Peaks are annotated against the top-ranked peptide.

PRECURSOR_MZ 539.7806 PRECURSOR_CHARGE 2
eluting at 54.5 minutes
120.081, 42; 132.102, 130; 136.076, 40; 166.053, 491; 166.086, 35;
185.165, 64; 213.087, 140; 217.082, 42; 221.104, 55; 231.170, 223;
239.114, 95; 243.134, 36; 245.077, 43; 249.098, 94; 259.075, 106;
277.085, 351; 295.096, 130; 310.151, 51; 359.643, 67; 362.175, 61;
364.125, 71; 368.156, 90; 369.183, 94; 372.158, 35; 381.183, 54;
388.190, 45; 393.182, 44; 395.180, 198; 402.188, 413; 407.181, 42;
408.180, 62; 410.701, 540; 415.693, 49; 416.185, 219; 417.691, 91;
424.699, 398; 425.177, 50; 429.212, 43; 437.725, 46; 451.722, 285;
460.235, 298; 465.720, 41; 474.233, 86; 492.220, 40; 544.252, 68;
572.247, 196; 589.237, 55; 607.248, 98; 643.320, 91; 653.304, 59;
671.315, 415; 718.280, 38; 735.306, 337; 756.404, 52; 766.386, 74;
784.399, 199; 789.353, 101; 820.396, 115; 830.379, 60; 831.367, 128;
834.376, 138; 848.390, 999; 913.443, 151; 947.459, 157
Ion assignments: {"y1": 132.10, "y2": 231.17, "b2": 249.10, "b3": 364.13, "b4": 492.22, "b5": 607.25, "b6": 735.31, "b6²⁺": 368.16, "b7": 848.39, "b7²⁺": 424.70, "b8": 947.46, "b8²⁺": 474.23, "b5-H2O": 589.24, "b6-NH3": 718.28, "b6-NH3²⁺": 359.64, "b7-H2O": 830.38, "b7-NH3": 831.37, "b7-H2O²⁺": 415.69, "b7-NH3²⁺": 416.19, "b8-NH3²⁺": 465.72, "a2": 221.10, "a7": 820.40}
Peptide matches:
* [Gln->pyro-Glu]-QHDKDQLVL	firm
Chemical formula: C47H75N13O16; Error: +1.1 ppm; Explained intensity: 39%; Backbone bonds with an ion: 7 of 8; Protein match: Liprin-alpha-1 (PPFIA1, Q13136); Residues: 494-502; Protein's organism: Homo sapiens; Measured neutral mass: 1077.547 Da; Order taken from the database: Q1-H2
Likely interfering peptide: THADFVLEM[Oxidation], 2+, precursor 539.75. Ions: y1 166.05, b2 239.11, y2 295.10, b3 310.15, y3 408.18, b4 425.18, b5 572.25, b6 671.32, b7 784.40, b8 913.44

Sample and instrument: Sample: Homo sapiens. Recorded for this sample: extract: HLA-I bound peptides (immunoprecipitation). Data were acquired on peptides that had not been treated with a protease. The instrument was Orbitrap Fusion Lumos, and the fragmentation method was HCD.